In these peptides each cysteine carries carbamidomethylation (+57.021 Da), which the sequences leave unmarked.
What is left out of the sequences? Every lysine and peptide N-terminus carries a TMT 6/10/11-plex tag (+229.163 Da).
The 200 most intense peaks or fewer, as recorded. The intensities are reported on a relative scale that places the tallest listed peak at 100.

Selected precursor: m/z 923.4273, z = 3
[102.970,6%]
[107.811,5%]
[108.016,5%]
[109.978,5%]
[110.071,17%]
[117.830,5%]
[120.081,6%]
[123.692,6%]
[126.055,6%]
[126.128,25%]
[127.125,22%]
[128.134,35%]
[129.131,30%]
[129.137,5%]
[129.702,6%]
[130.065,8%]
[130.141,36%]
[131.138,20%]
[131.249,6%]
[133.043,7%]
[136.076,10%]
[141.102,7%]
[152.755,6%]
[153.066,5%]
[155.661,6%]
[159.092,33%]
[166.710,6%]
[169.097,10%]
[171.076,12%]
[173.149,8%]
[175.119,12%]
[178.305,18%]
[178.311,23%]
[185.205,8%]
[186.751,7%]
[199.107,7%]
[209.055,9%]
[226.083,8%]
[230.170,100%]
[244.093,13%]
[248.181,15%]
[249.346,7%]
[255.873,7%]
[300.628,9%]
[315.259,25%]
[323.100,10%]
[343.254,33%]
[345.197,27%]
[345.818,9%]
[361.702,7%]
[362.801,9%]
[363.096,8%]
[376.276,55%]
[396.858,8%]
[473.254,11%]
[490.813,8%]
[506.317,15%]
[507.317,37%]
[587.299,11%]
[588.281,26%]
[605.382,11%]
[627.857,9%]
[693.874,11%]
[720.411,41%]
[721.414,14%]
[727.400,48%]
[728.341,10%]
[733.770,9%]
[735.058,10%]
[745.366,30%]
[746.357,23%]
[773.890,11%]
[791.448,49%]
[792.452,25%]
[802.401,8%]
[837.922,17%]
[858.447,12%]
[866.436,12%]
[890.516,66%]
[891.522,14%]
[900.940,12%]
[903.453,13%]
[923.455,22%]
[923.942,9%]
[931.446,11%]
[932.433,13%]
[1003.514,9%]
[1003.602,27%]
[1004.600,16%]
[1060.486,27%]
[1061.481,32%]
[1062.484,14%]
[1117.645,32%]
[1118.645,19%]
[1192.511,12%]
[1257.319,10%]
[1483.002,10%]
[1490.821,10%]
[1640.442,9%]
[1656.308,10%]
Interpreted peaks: 323.100 [y(3)]; 343.254 [b(1)]; 506.317 [b(2)]; 605.382 [b(3)]; 720.411 [b(4)]; 791.448 [b(5)]; 890.516 [b(6)]; 1003.602 [b(7)]; 1117.645 [b(8)]; 627.857 [b(9)(2+)]; 315.259 [a(1)]; 110.071 [imm. H]; 133.043 [imm. C(cam)]; 136.076 [imm. Y]; 230.170 [cleaved tag]; 126.128 [tag reporter]; 127.125 [tag reporter]; 128.134 [tag reporter]; 129.131 [tag reporter]; 129.137 [tag reporter]; 130.141 [tag reporter]; 131.138 [tag reporter]; 721.414 [b(4) iso1]; 792.452 [b(5) iso1]; 891.522 [b(6) iso1]; 1004.600 [b(7) iso1]; 1118.645 [b(8) iso1]
Match: IYVDAVINHMCGAGNPAGTSSTCGS
Chance of being right: 90%
Mods: only the fixed ones
Molecular formula: C111[13C]4H183N32[15N]O40S3
Calculated mass: 2767.2567 Da
Explained intensity: 43%
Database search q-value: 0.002

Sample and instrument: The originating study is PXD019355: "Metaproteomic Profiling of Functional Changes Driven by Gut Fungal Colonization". The sample analysed here came from Mus musculus. Sample conditions: material: jejunal tissue. Peptides were produced with trypsin as the protease. Instrument used: Orbitrap Fusion Lumos. Fragmentation used: HCD.